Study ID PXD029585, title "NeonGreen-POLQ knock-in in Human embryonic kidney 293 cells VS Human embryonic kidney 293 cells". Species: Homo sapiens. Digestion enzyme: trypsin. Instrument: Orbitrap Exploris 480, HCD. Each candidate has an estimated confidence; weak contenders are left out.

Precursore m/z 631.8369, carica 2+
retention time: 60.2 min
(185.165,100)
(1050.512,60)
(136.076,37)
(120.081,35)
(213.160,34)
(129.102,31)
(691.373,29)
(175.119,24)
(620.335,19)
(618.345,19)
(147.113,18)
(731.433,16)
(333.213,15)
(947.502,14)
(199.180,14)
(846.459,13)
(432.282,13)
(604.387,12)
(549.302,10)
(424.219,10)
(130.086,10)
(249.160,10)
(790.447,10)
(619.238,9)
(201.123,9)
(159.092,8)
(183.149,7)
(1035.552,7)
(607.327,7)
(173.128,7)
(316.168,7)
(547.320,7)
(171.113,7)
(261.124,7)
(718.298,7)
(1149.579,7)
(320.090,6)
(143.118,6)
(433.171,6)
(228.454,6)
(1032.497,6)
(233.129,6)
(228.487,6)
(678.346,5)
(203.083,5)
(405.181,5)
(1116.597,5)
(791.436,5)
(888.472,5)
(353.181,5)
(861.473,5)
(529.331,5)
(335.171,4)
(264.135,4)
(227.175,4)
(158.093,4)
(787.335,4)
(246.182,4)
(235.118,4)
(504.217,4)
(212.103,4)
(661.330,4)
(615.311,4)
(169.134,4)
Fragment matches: 147.113: y1 +K, 246.182: y2 +V, 333.213: y3 +S, 432.282: y4 +V, 618.345: y6 +AD, 731.433: y7 +I, 846.459: y8 +D, 947.502: y9 +T, 1050.512: y10 +C, 1149.579: y11 +V, 213.160: b2 +LV, 316.168: b3 +C, 129.102: y1-H2O, 130.086: y1-NH3, 1032.497: y10-H2O, 185.165: a2, 203.083: int. VC, 320.090: int. CTD
Candidates: {"LVCTDIADVSVK": "confident, 99%"}
Modifications: none
Molecular formula: C54H95N13O19S
Calculated monoisotopic mass: 1261.6588 Da
Precursor mass error: +0.4 ppm
Share of listed intensity explained: 48%
Source protein: mRNA cap guanine-N(7) methyltransferase (RNMT, O43148)
Precursor neutral mass: 1261.659 Da